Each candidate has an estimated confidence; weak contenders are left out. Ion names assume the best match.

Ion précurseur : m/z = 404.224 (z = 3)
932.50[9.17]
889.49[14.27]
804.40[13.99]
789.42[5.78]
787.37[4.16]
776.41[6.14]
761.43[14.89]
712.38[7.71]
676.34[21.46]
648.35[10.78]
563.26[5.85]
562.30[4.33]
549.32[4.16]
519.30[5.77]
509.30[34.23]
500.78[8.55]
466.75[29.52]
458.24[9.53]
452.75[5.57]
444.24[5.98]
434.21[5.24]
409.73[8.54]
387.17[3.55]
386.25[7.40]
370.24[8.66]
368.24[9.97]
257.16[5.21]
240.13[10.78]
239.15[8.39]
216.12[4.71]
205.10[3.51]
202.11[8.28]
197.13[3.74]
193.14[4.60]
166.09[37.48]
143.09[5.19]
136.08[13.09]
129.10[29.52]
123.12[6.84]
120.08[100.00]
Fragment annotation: {"120.08": "b2-H2O++", "136.08": "immonium Y", "166.09": "y1", "239.15": "b2-H2O", "240.13": "b2-NH3", "257.16": "b2", "370.24": "b3", "409.73": "b6++", "434.21": "YRN internal", "458.24": "b7-NH3++", "466.75": "b7++", "549.32": "y4", "562.30": "IEYR internal", "563.26": "EYRN internal", "712.38": "y5", "932.50": "b7"}
Putative peptide: KQIEYRNLF - very strong, 99%
Modifications: none; Chemical formula: C56H87N15O15; Monoisotopic mass: 1209.6506 Da; Matched intensity: 53%; Backbone bonds with an ion: 7 of 8; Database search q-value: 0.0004; Protein: Deoxynucleoside triphosphate triphosphohydrolase SAMHD1 (SAMHD1, Q9Y3Z3); Residues: 446-454

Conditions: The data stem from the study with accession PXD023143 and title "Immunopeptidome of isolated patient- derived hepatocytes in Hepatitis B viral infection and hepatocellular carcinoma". Source organism: Homo sapiens. Experimental condition: extract: HLA-I bound peptides (immunoprecipitation). The analysis was done without digesting the sample with a protease. Instrument used: Orbitrap Fusion Lumos. Fragmentation used: HCD.